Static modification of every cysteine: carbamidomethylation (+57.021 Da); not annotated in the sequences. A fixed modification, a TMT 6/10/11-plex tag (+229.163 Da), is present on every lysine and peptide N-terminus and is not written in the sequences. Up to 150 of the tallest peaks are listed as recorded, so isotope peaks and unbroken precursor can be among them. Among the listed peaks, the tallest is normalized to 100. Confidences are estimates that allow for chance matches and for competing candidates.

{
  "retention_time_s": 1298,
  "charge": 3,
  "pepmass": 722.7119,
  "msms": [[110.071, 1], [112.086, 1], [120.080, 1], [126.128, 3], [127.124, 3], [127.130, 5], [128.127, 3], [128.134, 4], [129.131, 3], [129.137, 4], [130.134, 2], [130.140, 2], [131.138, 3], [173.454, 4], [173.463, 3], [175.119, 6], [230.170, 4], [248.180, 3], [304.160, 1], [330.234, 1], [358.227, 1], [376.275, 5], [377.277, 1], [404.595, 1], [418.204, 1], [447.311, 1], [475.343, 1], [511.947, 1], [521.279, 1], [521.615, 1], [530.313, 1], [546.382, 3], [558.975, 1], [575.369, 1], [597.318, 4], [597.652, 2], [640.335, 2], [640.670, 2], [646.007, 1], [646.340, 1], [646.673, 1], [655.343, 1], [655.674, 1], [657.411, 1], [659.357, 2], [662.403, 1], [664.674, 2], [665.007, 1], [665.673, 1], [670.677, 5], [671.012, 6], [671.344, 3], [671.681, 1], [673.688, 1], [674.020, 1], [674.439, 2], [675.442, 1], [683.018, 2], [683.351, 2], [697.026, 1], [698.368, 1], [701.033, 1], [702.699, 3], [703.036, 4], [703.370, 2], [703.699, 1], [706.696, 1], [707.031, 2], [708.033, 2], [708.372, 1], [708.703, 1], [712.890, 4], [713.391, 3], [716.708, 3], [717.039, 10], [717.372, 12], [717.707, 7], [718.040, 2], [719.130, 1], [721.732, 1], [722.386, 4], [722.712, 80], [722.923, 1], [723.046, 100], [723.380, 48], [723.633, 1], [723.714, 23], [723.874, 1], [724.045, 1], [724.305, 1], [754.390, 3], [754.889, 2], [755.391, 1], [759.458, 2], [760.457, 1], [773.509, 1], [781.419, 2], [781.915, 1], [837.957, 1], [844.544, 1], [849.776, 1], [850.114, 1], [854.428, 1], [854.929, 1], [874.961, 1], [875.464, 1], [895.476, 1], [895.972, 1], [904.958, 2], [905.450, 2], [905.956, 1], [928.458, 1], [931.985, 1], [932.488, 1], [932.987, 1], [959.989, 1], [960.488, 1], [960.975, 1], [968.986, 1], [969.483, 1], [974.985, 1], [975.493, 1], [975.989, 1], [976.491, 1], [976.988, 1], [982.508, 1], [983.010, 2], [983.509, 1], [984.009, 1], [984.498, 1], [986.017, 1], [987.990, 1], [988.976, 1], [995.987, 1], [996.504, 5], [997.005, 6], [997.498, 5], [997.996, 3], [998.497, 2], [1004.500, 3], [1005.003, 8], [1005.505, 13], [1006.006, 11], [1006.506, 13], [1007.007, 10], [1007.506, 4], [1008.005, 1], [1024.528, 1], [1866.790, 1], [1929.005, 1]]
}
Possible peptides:
1. QTAEYSAFKLENER, carrying a sodium ion in place of a proton (+21.982 Da) at an undetermined site: 0.90
From protein: Outer dense fiber protein 2 (ODF2, Q5BJF6)
Residues: 497-510
Organism: Homo sapiens
Annotation:
- imm R-NH3, 112.086
- imm F, 120.080
- tag reporter, 126.128
- tag reporter, 127.124
- tag reporter, 127.130
- tag reporter, 128.127
- tag reporter, 128.134
- tag reporter, 129.131
- tag reporter, 129.137
- tag reporter, 130.134
- tag reporter, 130.140
- tag reporter, 131.138
- y1, 175.119
- whole tag, 230.170
- y2, 304.160
- a1, 330.234
- b1, 358.227
- y3, 418.204
- b3, 530.313
- b4, 659.357
- prec-H2O(3+), 716.708
- prec-NH3(3+), 717.039
- prec-NH3(3+) M+1, 717.372
- prec-NH3(3+) M+2, 717.707
- prec-NH3(3+) M+3, 718.040
- prec(3+), 722.712
- prec(3+) M+1, 723.046
- prec(3+) M+2, 723.380
- prec(3+) M+3, 723.714
- y10(2+), 754.390
- y10(2+) M+1, 754.889
- y10(2+) M+2, 755.391
- y12(2+), 854.428
- y12(2+) M+1, 854.929
- b11(2+), 874.961
- b11(2+) M+1, 875.464
- y13(2+), 904.958
- b12(2+), 931.985
- b12(2+) M+1, 932.488
- b12(2+) M+2, 932.987
- b13-NH3(2+), 987.990
- b13(2+), 996.504
- b13(2+) M+1, 997.005
- b13(2+) M+2, 997.498
- b13(2+) M+3, 997.996

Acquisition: Sample source (organism): Homo sapiens. The sample: material: sperm from semen; clinical group: normal. For digestion, trypsin was used. For these measurements the instrument was Orbitrap Fusion and fragmentation was done by HCD.